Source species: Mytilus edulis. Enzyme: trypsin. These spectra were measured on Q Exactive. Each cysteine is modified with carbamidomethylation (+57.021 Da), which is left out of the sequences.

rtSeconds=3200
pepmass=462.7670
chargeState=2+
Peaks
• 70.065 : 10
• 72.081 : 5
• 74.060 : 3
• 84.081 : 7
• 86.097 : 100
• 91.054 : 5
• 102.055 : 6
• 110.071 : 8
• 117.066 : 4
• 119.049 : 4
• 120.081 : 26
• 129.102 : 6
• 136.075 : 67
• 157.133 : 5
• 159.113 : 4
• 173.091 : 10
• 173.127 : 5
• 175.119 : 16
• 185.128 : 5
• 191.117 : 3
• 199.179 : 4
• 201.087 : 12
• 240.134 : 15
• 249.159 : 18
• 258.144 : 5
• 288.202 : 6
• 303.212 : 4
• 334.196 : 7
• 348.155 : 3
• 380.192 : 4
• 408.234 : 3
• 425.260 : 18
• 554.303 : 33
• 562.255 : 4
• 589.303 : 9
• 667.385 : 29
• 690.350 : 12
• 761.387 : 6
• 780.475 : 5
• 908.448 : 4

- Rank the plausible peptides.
    GSLLEHLR [99%]

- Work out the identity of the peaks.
  y1 at 175.119; y2 at 288.202; y3 at 425.260; y4 at 554.303; y5 at 667.385; y5++ at 334.196; y6 at 780.475; b3 at 258.144; y3-NH3 at 408.234; b3-H2O at 240.134; a2 at 117.066; int LEH at 380.192; imm(L/I) at 86.097; imm(E) at 102.055; imm(H) at 110.071

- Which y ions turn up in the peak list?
  y1, y2, y3, y4, y5 and y6.

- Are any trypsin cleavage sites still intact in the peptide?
  No site was missed.

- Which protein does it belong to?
  Tyrosine-protein kinase (MEDL_6393, A0A8S3Q462), residues 336 to 343.